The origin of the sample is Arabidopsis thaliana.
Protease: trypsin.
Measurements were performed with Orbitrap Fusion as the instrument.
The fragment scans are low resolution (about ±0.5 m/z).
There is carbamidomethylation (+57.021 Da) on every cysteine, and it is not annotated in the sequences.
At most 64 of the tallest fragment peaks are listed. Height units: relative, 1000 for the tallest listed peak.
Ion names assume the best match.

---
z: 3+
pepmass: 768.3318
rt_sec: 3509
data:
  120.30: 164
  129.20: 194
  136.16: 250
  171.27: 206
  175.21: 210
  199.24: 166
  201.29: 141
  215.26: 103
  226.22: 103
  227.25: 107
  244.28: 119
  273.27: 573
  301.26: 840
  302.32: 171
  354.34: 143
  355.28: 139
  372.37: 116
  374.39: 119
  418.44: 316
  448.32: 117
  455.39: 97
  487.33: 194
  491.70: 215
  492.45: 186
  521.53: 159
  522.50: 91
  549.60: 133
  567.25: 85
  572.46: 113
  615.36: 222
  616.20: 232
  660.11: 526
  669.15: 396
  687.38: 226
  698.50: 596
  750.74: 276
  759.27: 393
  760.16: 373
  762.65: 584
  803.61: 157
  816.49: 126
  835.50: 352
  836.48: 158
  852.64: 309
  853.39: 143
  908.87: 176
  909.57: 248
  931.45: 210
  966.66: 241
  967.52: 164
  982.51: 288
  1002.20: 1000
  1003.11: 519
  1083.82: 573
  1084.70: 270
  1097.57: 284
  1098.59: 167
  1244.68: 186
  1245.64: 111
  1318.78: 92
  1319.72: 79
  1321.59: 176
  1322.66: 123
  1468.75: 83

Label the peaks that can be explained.
y1: 175.21
y3: 448.32
y5: 698.50
y6: 835.50
y6 2+: 418.44
y7: 982.51
y8: 1097.57
y8 2+: 549.60
y9: 1244.68
y13 2+: 852.64
y14 2+: 908.87
y15 2+: 966.66
y16 2+: 1002.20
y17 2+: 1083.82
b2: 301.26
b3: 372.37
b4: 487.33
b4 2+: 244.28
b6: 687.38
b7: 816.49
b8: 931.45
b11: 1321.59
b12: 1468.75
b13 2+: 803.61
b3-H2O: 354.34
b9-H2O 2+: 521.53
a2: 273.27
p-H2O 3+: 762.65
Imm-F: 120.30
Imm-Y: 136.16
y6 13C: 836.48
y8 13C: 1098.59
y9 13C: 1245.64
b11 13C: 1322.66

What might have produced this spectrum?
HYADISEDQFDFHSYCLR (prob. 99%)

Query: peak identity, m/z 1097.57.
The peak at m/z 1097.57 is assigned to y8, which represents the last 8 residues (DFHSYCLR), charge 1+.

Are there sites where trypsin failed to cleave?
None were missed.

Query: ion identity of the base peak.
The signal at m/z 1002.20 corresponds to y16 2+, namely the last 16 residues (ADISEDQFDFHSYCLR), charge 2+.